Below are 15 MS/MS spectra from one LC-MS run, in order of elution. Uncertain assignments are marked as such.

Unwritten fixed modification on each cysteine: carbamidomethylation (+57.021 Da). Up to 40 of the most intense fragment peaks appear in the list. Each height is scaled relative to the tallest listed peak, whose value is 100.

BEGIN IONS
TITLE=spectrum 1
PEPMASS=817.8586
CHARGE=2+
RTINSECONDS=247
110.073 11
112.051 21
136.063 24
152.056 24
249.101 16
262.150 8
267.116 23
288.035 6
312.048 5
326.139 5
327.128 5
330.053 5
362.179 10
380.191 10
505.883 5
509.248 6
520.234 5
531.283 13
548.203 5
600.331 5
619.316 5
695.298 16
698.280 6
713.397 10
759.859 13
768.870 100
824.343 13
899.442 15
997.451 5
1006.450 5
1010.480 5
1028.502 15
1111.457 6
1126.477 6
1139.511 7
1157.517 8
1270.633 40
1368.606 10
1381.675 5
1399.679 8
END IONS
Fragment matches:
  262.150 y(2)
  531.283 y(5)
  698.280 y(6)
  997.451 y(9)
  1126.477 y(10)
  1368.606 y(12)
  267.116 b(2)
  380.191 b(3)
  509.248 b(4)
  695.298 b(6)
  824.343 b(7)
  713.397 y(7)-H3PO4
  899.442 y(9)-H3PO4
  1028.502 y(10)-H3PO4
  1157.517 y(11)-H3PO4
  1270.633 y(12)-H3PO4
  1399.679 y(13)-H3PO4
  249.101 b(2)-H2O
  362.179 b(3)-H2O
  1006.450 b(9)-H3PO4
  768.870 precursor-H3PO4++
  110.073 imm(H)
Assignment: HELEEGELS[Phospho]PTASR
P(correct): 0.98
Bonds covered: 9 of 13

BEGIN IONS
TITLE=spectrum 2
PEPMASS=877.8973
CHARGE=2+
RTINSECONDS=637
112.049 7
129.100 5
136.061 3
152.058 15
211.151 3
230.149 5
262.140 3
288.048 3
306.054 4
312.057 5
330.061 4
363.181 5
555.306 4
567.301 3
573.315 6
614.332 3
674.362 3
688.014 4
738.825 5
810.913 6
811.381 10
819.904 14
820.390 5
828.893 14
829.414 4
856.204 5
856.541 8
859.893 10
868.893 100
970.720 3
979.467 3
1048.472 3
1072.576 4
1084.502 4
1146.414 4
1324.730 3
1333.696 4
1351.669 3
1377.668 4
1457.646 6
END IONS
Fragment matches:
  262.140 y(2)
  363.181 y(3)
  573.315 y(5)
  674.362 y(6)
  811.381 b(14)++
  555.306 y(5)-H2O
  828.893 precursor-H3PO4++
  868.893 precursor-H2O++
  230.149 internal TK
Assignment: ESVTS[Phospho]PDRETPLTKD
P(correct): 0.30
Runners-up: ESVT[Phospho]SPDRETPLTKD, probability 0.30; ESVTSPDRET[Phospho]PLTKD, probability 0.15; ES[Phospho]VTSPDRETPLTKD, probability 0.15
These differ only in where the modification sits.

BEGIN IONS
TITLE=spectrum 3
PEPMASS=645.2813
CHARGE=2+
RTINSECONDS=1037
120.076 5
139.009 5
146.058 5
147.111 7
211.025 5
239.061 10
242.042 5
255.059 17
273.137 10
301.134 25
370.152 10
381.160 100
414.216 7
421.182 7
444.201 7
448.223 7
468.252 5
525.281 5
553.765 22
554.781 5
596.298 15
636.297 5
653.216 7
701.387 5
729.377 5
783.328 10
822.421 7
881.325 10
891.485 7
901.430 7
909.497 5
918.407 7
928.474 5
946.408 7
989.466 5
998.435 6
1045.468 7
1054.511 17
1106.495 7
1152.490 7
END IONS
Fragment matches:
  147.111 y(1)
  822.421 y(7)
  989.466 y(8)
  1152.490 y(9)
  301.134 b(2)
  653.216 b(5)
  881.325 b(7)
  891.485 y(8)-H3PO4
  1054.511 y(9)-H3PO4
  370.152 b(3)-H3PO4
  783.328 b(7)-H3PO4
  946.408 b(8)-H3PO4
  1045.468 b(9)-H3PO4
  273.137 a(2)
  596.298 precursor-H3PO4++
  636.297 precursor-H2O++
Assignment: HYS[Phospho]GQLDYVK
P(correct): 0.99
Bonds covered: 6 of 9

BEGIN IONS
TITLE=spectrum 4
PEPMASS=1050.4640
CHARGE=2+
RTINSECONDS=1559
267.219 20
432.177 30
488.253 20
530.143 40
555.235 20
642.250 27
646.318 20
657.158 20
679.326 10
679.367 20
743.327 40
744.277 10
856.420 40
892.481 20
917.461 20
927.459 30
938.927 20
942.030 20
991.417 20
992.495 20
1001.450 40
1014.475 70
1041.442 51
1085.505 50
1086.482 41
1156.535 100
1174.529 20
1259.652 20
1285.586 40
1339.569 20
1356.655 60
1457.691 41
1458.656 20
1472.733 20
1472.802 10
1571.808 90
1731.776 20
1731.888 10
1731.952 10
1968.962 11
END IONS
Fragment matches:
  555.235 y(5)
  743.327 y(7)
  856.420 y(8)
  927.459 y(9)
  1014.475 y(10)
  1085.505 y(11)
  1156.535 y(12)
  1285.586 y(13)
  1356.655 y(14)
  1457.691 y(15)
  744.277 b(6)
  1086.482 b(10)
  1458.656 b(14)
  679.326 y(7)-CH4SO
  432.177 b(4)-H3PO4
  646.318 b(6)-H3PO4
  917.461 b(9)-H3PO4
  1259.652 b(13)-H3PO4
  1339.569 b(13)-H2O
  1001.450 precursor-H3PO4++
  1041.442 precursor-H2O++
Assignment: S[Phospho]FTNLTAEAASALTSSSSM[Oxidation]K
P(correct): 0.65
Runners-up: SFT[Phospho]NLTAEAASALTSSSSM[Oxidation]K, probability 0.35
These differ only in where the modification sits.

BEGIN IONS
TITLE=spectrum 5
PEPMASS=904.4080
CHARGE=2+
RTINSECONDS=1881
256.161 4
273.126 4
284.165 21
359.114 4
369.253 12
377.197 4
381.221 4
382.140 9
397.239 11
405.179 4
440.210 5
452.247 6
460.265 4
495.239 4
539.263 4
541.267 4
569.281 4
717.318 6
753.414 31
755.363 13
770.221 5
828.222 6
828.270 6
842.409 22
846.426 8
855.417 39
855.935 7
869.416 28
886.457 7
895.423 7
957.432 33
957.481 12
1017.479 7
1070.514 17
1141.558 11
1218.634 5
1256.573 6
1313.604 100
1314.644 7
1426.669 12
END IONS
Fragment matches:
  452.247 y(4)
  842.409 y(8)
  957.432 y(9)
  1070.514 y(10)
  1141.558 y(11)
  1256.573 y(12)
  1313.604 y(13)
  1426.669 y(14)
  382.140 b(3)
  755.363 y(15)-H3PO4++
  284.165 b(3)-H3PO4
  397.239 b(4)-H3PO4
  569.281 b(6)-H3PO4
  753.414 b(8)-H3PO4
  855.417 precursor-H3PO4++
  895.423 precursor-H2O++
  359.114 internal DGGE
Assignment: TVT[Phospho]IGDAIDGGEFSFAK
P(correct): 0.55
Runners-up: T[Phospho]VTIGDAIDGGEFSFAK, probability 0.45
These differ only in where the modification sits.

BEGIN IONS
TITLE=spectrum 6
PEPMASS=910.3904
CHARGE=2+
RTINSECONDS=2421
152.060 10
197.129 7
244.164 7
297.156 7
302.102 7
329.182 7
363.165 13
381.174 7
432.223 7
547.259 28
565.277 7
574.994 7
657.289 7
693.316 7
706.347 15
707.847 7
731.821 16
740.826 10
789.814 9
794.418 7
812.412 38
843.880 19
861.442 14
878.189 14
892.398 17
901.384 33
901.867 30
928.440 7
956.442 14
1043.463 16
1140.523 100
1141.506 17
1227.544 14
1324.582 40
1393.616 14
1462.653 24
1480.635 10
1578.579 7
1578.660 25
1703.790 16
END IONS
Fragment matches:
  706.347 y(6)
  956.442 y(8)
  1043.463 y(9)
  1140.523 y(10)
  1227.544 y(11)
  1324.582 y(12)
  1578.660 y(14)
  789.814 y(14)++
  329.182 b(3)
  1393.616 y(13)-H3PO4
  1480.635 y(14)-H3PO4
  740.826 y(14)-H3PO4++
  901.384 precursor-H2O++
  901.867 precursor-NH3++
Assignment: QISS[Phospho]PSPSSYSDDTLR
P(correct): 0.99
Bonds covered: 8 of 15

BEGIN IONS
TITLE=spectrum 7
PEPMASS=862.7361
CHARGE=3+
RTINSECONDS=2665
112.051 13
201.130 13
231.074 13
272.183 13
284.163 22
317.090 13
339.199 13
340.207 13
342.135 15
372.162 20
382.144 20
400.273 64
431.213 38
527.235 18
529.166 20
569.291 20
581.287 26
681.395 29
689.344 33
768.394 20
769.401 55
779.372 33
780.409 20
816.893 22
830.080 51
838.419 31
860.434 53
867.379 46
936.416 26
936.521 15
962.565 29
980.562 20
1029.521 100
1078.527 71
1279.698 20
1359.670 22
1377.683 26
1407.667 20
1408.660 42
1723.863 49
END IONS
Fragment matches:
  400.273 y(3)
  581.287 y(4)
  779.372 y(6)
  1078.527 y(9)
  1377.683 y(12)
  689.344 y(12)++
  768.394 y(14)++
  816.893 y(15)++
  860.434 y(16)++
  1029.521 y(20)++
  382.144 b(3)
  529.166 b(4)
  867.379 b(8)
  1407.667 b(14)
  681.395 y(6)-H3PO4
  980.562 y(9)-H3PO4
  1279.698 y(12)-H3PO4
  1359.670 y(12)-H2O
  284.163 b(3)-H3PO4
  431.213 b(4)-H3PO4
  769.401 b(8)-H3PO4
  936.416 b(9)-H2O
  830.080 precursor-H3PO4+++
Assignment: S[Phospho]LTM[Oxidation]PAAVSPGTPTTPTTPTT[Phospho]PRK
P(correct): 0.60
Runners-up: SLT[Phospho]M[Oxidation]PAAVSPGTPTTPTTPTT[Phospho]PRK, probability 0.30; something unlisted, probability 0.10
These differ only in where the modification sits.

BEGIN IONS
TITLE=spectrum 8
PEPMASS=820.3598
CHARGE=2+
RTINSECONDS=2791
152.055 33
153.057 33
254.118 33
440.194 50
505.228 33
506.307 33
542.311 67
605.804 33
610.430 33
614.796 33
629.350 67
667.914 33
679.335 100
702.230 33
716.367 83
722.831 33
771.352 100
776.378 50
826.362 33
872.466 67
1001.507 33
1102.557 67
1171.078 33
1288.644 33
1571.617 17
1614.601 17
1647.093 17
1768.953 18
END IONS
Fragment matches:
  542.311 y(5)
  629.350 y(6)
  716.367 y(7)
  872.466 y(9)
  1001.507 y(10)
  1102.557 y(11)
  1288.644 y(12)
  679.335 y(13)-H2O++
  254.118 b(3)-H3PO4
  440.194 b(4)-H3PO4
Assignment: S[Phospho]PSWTEGVSSPAAQR
P(correct): 0.75
Runners-up: SPS[Phospho]WTEGVSSPAAQR, probability 0.25
These differ only in where the modification sits.

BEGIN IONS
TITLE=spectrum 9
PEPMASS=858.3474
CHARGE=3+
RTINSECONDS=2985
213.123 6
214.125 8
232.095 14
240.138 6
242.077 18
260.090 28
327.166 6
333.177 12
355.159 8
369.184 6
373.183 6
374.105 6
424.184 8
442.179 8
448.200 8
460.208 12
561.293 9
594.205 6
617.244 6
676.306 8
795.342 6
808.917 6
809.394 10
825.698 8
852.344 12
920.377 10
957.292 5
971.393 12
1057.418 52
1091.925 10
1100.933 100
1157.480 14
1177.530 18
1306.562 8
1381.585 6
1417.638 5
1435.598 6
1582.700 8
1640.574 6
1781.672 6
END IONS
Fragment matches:
  333.177 y(3)
  448.200 y(4)
  561.293 y(5)
  676.306 y(6)
  920.377 y(8)
  1177.530 y(10)
  1306.562 y(11)
  1435.598 y(12)
  1582.700 y(13)
  971.393 y(16)++
  1057.418 y(18)++
  1100.933 y(19)++
  1157.480 y(20)++
  260.090 b(3)
  373.183 b(4)
  460.208 b(5)
  1417.638 y(12)-H2O
  1091.925 y(19)-H2O++
  242.077 b(3)-H2O
  355.159 b(4)-H2O
  232.095 a(3)
  852.344 precursor-H2O+++
Assignment: DGSLSGDDDEFEEEKEDDLDGEK
P(correct): 0.99
Bonds covered: 13 of 22

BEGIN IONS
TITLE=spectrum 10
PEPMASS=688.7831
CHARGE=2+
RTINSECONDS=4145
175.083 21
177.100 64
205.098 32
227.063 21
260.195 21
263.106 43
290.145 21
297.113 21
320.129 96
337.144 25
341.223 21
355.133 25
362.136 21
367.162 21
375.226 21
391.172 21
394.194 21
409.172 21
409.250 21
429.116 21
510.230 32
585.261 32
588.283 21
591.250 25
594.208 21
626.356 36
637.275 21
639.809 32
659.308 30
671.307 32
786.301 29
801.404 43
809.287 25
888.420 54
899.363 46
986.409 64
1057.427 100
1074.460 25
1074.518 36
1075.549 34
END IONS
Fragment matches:
  260.195 y(2)
  375.226 y(3)
  786.301 y(6)
  899.363 y(7)
  986.409 y(8)
  1057.427 y(9)
  205.098 b(2)
  320.129 b(3)
  391.172 b(4)
  801.404 y(7)-H3PO4
  888.420 y(8)-H3PO4
  1074.518 y(10)-H3PO4
  177.100 a(2)
  639.809 precursor-H3PO4++
  263.106 internal FD
Assignment: GFDASLS[Phospho]EDDIK
P(correct): 0.99
Bonds covered: 7 of 11

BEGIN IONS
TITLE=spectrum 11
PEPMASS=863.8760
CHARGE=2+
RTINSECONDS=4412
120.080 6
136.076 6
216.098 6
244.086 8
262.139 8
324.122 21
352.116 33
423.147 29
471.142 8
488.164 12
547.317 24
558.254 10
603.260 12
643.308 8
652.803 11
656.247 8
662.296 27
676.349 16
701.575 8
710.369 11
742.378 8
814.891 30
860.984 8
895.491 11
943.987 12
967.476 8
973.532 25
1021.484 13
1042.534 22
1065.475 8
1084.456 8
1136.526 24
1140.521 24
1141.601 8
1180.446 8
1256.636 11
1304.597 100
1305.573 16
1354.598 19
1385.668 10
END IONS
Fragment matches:
  547.317 y(5)
  676.349 y(6)
  973.532 y(9)
  1140.521 y(10)
  1354.598 y(12)
  244.086 b(2)
  488.164 b(4)
  1180.446 b(10)
  1042.534 y(10)-H3PO4
  1141.601 y(11)-H3PO4
  1256.636 y(12)-H3PO4
  1385.668 y(13)-H3PO4
  471.142 b(4)-NH3
  656.247 b(6)-H3PO4
  216.098 a(2)
  814.891 precursor-H3PO4++
Assignment: NEEDVS[Phospho]PSLEGLTEK
P(correct): 0.98
Bonds covered: 7 of 14

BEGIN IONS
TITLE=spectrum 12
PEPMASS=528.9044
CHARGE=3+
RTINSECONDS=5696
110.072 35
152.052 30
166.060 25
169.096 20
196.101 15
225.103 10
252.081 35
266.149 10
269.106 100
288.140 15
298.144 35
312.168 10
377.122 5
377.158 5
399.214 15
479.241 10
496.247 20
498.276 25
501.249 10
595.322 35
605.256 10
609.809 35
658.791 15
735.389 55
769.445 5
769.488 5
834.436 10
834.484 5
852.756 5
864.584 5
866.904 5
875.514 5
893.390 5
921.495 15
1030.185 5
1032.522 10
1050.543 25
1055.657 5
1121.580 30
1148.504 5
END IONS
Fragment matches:
  312.168 y(2)
  399.214 y(3)
  498.276 y(4)
  595.322 y(5)
  1148.504 y(10)
  658.791 y(12)++
  269.106 b(2)
  735.389 y(7)-H3PO4
  834.436 y(8)-H3PO4
  921.495 y(9)-H3PO4
  501.249 y(9)-H2O++
  1050.543 y(10)-H3PO4
  1121.580 y(11)-H3PO4
  609.809 y(12)-H3PO4++
  496.247 precursor-H3PO4+++
  169.096 internal PA
  110.072 imm(H)
Assignment: MHPAESVAS[Phospho]PVSHR
P(correct): 0.99
Bonds covered: 6 of 13

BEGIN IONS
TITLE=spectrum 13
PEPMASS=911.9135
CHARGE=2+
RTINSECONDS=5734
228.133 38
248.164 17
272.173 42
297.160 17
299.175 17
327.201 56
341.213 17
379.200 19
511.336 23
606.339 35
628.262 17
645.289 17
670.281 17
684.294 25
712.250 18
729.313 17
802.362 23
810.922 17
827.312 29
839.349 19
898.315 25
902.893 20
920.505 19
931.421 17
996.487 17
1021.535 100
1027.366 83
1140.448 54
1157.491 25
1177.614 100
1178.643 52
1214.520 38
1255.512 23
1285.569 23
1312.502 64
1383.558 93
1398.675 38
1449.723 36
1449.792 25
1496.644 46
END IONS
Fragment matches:
  272.173 y(2)
  712.250 y(6)
  827.312 y(7)
  898.315 y(8)
  1027.366 y(9)
  1140.448 y(10)
  1255.512 y(11)
  628.262 y(11)++
  1312.502 y(12)
  1383.558 y(13)
  1496.644 y(14)
  228.133 b(2)
  327.201 b(3)
  511.336 b(5)
  729.313 y(7)-H3PO4
  1157.491 y(11)-H3PO4
  1214.520 y(12)-H3PO4
  1285.569 y(13)-H3PO4
  1398.675 y(14)-H3PO4
  902.893 precursor-H2O++
  341.213 internal VLAG
Assignment: NLVLAGDIEADASDS[Phospho]PR
P(correct): 0.95
Runners-up: NLVLAGDIEADAS[Phospho]DSPR, probability 0.05
These differ only in where the modification sits.
Bonds covered: 11 of 16

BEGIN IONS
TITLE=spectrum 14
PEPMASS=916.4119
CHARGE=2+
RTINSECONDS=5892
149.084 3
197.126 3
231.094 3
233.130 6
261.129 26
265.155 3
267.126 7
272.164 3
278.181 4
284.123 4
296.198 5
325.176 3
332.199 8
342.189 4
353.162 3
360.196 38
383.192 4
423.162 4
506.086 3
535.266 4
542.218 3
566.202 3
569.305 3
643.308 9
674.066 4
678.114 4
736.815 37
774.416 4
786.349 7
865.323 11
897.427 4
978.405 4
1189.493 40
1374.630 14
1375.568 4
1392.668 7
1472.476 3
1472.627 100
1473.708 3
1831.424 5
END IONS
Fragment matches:
  535.266 y(4)
  865.323 y(6)
  978.405 y(7)
  1189.493 y(9)
  1375.568 y(11)
  1472.627 y(12)
  736.815 y(12)++
  786.349 y(13)++
  261.129 b(2)
  360.196 b(3)
  643.308 b(6)
  1374.630 y(12)-H3PO4
  1473.708 y(13)-H3PO4
  197.126 b(2)-CH4SO
  296.198 b(3)-CH4SO
  342.189 b(3)-H2O
  233.130 a(2)
  332.199 a(3)
  284.123 internal PGE
  383.192 internal VPGE
Assignment: M[Oxidation]LVPGEPNIS[Phospho]YICSR
P(correct): 0.50
Runners-up: M[Oxidation]LVPGEPNISY[Phospho]ICSR, probability 0.35; M[Oxidation]LVPGEPNISYICS[Phospho]R, probability 0.10
These differ only in where the modification sits.

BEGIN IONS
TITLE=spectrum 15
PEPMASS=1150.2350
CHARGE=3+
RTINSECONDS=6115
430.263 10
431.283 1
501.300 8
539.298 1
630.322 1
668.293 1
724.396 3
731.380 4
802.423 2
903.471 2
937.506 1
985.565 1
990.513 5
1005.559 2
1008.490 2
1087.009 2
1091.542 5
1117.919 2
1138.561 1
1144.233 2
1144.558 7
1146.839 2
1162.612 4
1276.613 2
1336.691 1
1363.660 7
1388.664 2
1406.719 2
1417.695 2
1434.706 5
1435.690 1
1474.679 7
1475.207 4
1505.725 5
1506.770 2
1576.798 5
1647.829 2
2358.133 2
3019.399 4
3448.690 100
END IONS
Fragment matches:
  430.263 y(4)
  501.300 y(5)
  630.322 y(6)
  731.380 y(7)
  802.423 y(8)
  903.471 y(9)
  990.513 y(10)
  1091.542 y(11)
  1162.612 y(12)
  1276.613 y(13)
  1363.660 y(14)
  1434.706 y(15)
  1505.725 y(16)
  1576.798 y(17)
  1647.829 y(18)
  1008.490 y(22)++
  724.396 b(7)
  1005.559 b(10)
  1087.009 b(23)++
  2358.133 b(25)
  1474.679 b(31)++
  3019.399 b(32)
  1417.695 y(15)-NH3
  1406.719 b(15)-H3PO4
  1144.233 precursor-H2O+++
  1144.558 precursor-NH3+++
  3448.690 precursor
  1435.690 y(15) isotope
Assignment: GKPLEQAPLASSSS[Phospho]APSLAAAASNATSTATEAPSVK
P(correct): 0.30
Runners-up: GKPLEQAPLASS[Phospho]SSAPSLAAAASNATSTATEAPSVK, probability 0.20; GKPLEQAPLAS[Phospho]SSSAPSLAAAASNATSTATEAPSVK, probability 0.20; GKPLEQAPLASSS[Phospho]SAPSLAAAASNATSTATEAPSVK, probability 0.15
These differ only in where the modification sits.

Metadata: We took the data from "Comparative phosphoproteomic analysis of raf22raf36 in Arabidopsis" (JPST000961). organism=Arabidopsis thaliana. Proteolysis was carried out with trypsin. The spectra were recorded on TripleTOF 5600.